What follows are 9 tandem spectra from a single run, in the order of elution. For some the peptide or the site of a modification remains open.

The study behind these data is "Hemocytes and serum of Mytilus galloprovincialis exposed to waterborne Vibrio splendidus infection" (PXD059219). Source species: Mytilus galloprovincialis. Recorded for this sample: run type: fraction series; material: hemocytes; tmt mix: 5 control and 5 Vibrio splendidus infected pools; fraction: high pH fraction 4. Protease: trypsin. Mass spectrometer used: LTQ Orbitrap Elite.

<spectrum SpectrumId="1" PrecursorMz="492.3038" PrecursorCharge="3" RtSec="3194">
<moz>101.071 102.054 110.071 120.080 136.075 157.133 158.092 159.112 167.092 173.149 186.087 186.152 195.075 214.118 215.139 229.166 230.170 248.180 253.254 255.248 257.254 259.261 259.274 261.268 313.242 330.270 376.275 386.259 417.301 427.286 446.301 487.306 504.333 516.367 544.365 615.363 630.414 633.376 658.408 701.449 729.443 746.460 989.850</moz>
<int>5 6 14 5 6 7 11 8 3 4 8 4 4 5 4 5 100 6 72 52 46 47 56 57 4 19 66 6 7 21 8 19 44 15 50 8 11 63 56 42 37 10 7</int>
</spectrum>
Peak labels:
- 101.07: imm Q
- 102.05: imm E
- 158.09: int NA-CO
- 186.09: int NA
- 214.12: int VN
- 230.17: intact tag
- 330.27: a1
- 376.28: y1
- 417.30: a2
- 427.29: b2-H2O
- 487.31: y2-NH3
- 504.33: y2
- 516.37: a3
- 544.37: b3
- 615.36: y3-H2O
- 630.41: a4
- 633.38: y3
- 658.41: b4
- 701.45: a5
- 729.44: b5
- 746.46: y4
Ranked matches:
  K[TMT6plex]SVNAIEQK[TMT6plex] - 85%
  [TMT6plex]-KSVNAIEQK[TMT6plex] - 10%
Backbone bonds with an ion: 6 of 8; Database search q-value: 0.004; Neutral mass: 1473.890 Da

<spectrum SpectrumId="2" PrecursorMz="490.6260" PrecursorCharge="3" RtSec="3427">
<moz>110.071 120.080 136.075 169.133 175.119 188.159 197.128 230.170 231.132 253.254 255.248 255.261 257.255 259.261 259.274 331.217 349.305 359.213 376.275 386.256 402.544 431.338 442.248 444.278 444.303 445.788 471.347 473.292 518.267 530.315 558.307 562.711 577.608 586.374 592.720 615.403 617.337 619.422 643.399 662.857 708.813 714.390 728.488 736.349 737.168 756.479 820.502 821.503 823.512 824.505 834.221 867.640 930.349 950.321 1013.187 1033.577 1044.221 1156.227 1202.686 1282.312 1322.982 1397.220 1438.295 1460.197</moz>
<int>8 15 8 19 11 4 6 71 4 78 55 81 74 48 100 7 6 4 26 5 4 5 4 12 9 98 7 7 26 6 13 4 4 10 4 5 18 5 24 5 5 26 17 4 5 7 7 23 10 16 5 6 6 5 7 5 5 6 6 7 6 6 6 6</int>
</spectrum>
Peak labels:
- 175.12: y1
- 230.17: intact tag
- 471.35: b2
- 518.27: y5
- 586.37: b3
- 615.40: a4
- 617.34: y6
- 643.40: b4
- 714.39: y7
- 728.49: a5
- 756.48: b5
Ranked matches:
  IK[TMT6plex]DGIPVGASQR - 90%
Backbone bonds with an ion: 7 of 11; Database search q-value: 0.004; Neutral mass: 1468.856 Da

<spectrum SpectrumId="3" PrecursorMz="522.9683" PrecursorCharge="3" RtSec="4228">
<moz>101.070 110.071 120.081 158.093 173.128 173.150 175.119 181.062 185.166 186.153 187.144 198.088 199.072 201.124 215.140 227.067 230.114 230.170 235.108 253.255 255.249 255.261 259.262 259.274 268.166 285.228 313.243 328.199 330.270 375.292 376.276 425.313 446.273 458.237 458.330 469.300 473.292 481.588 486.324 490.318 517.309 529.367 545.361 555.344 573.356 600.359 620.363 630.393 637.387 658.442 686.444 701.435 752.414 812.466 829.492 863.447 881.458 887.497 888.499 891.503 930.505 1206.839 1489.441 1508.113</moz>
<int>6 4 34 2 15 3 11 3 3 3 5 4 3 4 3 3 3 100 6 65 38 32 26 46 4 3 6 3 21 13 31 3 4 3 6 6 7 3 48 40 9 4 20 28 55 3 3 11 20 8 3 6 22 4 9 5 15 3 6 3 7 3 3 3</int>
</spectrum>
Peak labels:
- 101.07: imm Q
- 120.08: imm F
- 173.13: int SI-CO
- 201.12: int SI
- 230.17: intact tag
- 330.27: a1
- 376.28: y1
- 458.33: a2
- 469.30: b2-NH3
- 473.29: y2-NH3
- 486.32: b2
- 490.32: y2
- 545.36: a3
- 555.34: b3-H2O
- 573.36: b3
- 620.36: y3-NH3
- 637.39: y3
- 658.44: a4
- 686.44: b4
- 752.41: y4
- 863.45: y5-H2O
- 881.46: y5
- 930.51: b6
Ranked matches:
  K[TMT6plex]QSIEDFNK[TMT6plex] - 98%
Backbone bonds with an ion: 7 of 8; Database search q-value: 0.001; Neutral mass: 1565.883 Da

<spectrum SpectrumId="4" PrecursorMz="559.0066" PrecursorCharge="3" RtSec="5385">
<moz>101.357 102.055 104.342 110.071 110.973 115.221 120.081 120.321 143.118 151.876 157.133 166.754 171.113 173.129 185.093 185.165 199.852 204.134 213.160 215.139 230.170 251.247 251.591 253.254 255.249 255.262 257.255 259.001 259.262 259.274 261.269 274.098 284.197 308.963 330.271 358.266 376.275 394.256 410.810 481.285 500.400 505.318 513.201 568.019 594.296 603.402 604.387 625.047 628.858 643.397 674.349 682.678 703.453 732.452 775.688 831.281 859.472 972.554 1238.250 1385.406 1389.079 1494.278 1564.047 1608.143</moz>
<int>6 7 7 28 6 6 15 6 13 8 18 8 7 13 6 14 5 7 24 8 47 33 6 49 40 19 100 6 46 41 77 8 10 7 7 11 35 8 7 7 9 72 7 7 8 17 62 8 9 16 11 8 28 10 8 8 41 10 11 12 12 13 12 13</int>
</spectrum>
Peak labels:
- 102.06: imm E
- 230.17: intact tag
- 330.27: a1
- 358.27: y1-H2O
- 376.28: y1
- 505.32: y2
- 604.39: y3
- 643.40: b4
- 703.45: y4
- 859.47: b6
- 972.55: b7
Ranked matches:
  K[TMT6plex]IGDSELVVEK[TMT6plex] - 85%
  [TMT6plex]-KIGDSELVVEK[TMT6plex] - 10%
Backbone bonds with an ion: 6 of 10; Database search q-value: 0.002; Neutral mass: 1673.998 Da

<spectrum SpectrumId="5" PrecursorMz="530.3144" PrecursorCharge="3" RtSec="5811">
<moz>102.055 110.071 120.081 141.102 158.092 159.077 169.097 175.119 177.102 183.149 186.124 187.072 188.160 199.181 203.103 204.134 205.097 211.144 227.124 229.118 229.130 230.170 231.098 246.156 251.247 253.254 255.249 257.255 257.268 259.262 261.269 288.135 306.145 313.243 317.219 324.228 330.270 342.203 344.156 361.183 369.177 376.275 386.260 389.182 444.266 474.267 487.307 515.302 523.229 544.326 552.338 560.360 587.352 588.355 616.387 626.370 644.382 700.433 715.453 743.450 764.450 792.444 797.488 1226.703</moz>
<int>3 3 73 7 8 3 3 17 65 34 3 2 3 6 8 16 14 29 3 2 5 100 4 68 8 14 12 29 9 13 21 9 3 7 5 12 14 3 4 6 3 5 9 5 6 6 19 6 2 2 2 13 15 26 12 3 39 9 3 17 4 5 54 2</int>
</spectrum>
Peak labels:
- 102.06: imm E
- 120.08: imm F
- 158.09: y1-NH3
- 175.12: y1
- 177.10: a2
- 205.10: b2
- 229.13: y2-NH3
- 230.17: intact tag
- 246.16: y2
- 288.14: b3-H2O
- 306.15: b3
- 324.23: int PII
- 342.20: int IID
- 344.16: y3-NH3
- 361.18: y3
- 474.27: y4
- 552.34: int PIIID
- 587.35: y5
- 588.36: int TEK[TMT6plex]
- 700.43: y6
- 764.45: a5
- 792.44: b5
- 797.49: y7
Ranked matches:
  GFTEK[TMT6plex]PIIIDAR - 99%
Backbone bonds with an ion: 9 of 11; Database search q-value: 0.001; Neutral mass: 1587.921 Da

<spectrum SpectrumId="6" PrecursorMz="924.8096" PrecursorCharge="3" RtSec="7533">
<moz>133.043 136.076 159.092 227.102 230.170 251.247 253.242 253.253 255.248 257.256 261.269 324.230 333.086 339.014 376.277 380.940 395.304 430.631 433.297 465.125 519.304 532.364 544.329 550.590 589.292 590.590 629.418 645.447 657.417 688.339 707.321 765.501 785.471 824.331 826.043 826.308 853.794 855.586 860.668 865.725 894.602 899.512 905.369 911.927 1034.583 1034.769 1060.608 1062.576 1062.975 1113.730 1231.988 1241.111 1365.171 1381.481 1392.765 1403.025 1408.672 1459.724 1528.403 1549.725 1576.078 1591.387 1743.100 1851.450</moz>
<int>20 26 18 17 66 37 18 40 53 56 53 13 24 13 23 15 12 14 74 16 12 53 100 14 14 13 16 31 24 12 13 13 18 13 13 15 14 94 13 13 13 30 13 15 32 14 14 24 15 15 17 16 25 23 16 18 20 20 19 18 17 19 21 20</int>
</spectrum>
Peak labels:
- 133.04: imm C(cam)
- 136.08: imm Y
- 230.17: intact tag
- 324.23: int PLL
- 333.09: int C[Carbamidomethyl]DG
- 376.28: y1
- 433.30: y2
- 532.36: y3
- 544.33: b3
- 629.42: a4
- 645.45: y4
- 657.42: b4
- 785.47: b5
- 855.59: y6
- 899.51: b6
- 1034.58: a7
- 1062.58: b7
- 1408.67: b10
Ranked matches:
  K[TMT6plex]ADIQNYAC[Carbamidomethyl]DGC[Carbamidomethyl]YEPLLVGK[TMT6plex] - 95%
Backbone bonds with an ion: 11 of 19; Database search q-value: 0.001; Neutral mass: 2771.407 Da

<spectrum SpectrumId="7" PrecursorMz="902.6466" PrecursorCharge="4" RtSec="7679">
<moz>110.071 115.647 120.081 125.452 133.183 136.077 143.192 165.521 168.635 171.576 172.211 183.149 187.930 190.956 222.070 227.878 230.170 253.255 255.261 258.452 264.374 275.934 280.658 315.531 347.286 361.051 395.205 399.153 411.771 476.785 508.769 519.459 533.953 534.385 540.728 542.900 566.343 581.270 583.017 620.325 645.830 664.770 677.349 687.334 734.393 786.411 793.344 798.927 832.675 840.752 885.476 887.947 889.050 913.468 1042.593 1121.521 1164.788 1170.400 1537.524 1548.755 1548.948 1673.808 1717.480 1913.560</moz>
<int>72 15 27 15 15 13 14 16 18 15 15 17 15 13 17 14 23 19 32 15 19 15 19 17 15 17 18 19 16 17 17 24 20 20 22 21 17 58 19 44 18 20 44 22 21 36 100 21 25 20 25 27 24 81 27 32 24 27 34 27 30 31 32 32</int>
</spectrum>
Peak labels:
- 110.07: imm H
- 120.08: imm F
- 136.08: imm Y
- 230.17: intact tag
- 395.21: y3
- 399.15: int PDGE
- 581.27: y5
- 620.33: b4
- 677.35: b5
- 793.34: y7
- 885.48: a7
- 913.47: b7
- 1121.52: y11
Ranked matches:
  [TMT6plex]-GFAN[Deamidated]GHVHWDDEDSNNENAFGGTLPDGEYGR - 60%
Neutral mass: 3606.557 Da

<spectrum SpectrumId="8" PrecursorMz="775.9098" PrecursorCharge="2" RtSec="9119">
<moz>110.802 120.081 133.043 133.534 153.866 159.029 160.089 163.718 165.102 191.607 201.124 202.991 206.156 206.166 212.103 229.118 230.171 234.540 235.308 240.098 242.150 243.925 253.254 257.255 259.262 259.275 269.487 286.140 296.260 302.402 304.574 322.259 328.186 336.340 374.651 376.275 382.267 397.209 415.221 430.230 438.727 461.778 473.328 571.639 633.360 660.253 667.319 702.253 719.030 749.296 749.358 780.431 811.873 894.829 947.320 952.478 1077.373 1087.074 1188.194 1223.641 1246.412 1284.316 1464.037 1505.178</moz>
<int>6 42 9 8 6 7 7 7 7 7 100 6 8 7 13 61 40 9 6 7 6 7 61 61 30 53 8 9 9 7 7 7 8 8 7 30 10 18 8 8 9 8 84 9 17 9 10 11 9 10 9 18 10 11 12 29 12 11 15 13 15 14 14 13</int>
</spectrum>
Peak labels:
- 120.08: imm F
- 133.04: imm C(cam)
- 201.12: a2
- 229.12: b2
- 230.17: intact tag
- 242.15: int AIG
- 286.14: int IGD
- 328.19: b3
- 376.28: y1
- 397.21: b4-H2O
- 415.22: b4
- 473.33: y2
- 633.36: y3
- 780.43: y4
- 952.48: y6
- 1223.64: y9
Ranked matches:
  DLVSAIGDFC[Carbamidomethyl]PK[TMT6plex] - 99%
Backbone bonds with an ion: 8 of 11; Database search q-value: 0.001; Neutral mass: 1549.805 Da

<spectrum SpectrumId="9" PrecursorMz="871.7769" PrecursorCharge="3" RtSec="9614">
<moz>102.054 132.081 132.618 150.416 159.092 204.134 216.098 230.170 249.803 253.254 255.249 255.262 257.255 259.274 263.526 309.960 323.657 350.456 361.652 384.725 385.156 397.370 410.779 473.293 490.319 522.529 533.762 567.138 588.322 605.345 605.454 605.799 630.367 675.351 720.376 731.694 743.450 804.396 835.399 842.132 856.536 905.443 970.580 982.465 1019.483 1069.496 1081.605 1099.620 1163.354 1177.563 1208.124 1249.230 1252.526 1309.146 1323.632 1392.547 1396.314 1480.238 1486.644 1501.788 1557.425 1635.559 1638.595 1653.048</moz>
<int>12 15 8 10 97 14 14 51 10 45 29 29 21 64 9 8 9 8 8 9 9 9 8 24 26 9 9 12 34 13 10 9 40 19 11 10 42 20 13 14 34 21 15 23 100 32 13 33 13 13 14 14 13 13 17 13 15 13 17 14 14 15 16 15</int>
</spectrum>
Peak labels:
- 102.05: imm E
- 159.09: imm W
- 230.17: intact tag
- 473.29: b2
- 490.32: y2
- 588.32: b3
- 605.35: y3
- 675.35: b4
- 720.38: y4
- 804.40: b5
- 835.40: y5
- 905.44: b6
- 982.47: y6
- 1019.48: b7
- 1069.50: y7
Ranked matches:
  K[TMT6plex]DDSETNWLLLSFDDDNK[TMT6plex] - 99%
Backbone bonds with an ion: 12 of 17; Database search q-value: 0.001; Neutral mass: 2612.309 Da